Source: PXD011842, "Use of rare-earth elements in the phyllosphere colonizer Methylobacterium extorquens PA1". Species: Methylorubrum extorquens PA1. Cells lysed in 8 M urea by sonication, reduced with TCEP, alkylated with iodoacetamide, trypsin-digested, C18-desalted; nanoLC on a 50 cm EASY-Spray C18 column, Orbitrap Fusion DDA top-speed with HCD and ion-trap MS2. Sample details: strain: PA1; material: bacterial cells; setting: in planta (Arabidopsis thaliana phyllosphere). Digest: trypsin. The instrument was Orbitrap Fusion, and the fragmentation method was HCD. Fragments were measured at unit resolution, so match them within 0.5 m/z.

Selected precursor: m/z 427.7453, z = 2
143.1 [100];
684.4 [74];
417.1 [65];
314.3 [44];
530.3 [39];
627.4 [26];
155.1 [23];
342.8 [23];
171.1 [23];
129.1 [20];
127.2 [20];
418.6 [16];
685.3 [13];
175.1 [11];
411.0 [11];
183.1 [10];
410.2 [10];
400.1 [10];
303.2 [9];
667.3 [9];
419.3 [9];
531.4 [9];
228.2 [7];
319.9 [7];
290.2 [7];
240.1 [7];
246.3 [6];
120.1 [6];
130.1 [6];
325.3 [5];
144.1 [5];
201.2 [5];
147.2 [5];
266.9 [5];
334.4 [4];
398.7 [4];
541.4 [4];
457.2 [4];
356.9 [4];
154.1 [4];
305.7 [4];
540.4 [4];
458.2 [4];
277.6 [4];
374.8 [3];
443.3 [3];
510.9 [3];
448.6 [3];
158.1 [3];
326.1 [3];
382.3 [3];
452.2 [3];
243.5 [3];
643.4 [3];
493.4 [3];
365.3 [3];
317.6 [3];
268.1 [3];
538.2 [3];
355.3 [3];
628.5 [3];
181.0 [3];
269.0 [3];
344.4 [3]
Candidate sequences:
#1 GIGPINQR: 99%
PTMs: none; Molecular formula: C36H63N13O11; Error: -1.1 ppm; Backbone bonds with an ion: 6 of 7; Protein match: NADH-quinone oxidoreductase, E subunit (Mchl_1210, B7KQ62); Residues: 354-361; Taxon: Methylorubrum extorquens; Order not fixed by the main ion series: G1-I2
Annotated peaks: 175.1 y1, 303.2 y2, 417.1 y3, 530.3 y4, 627.4 y5, 314.3 y5++, 684.4 y6, 342.8 y6++, 171.1 b2, 228.2 b3, 325.3 b4, 158.1 y1-NH3, 667.3 y6-NH3, 143.1 a2, 531.4 y4 isotope, 628.5 y5 isotope, 685.3 y6 isotope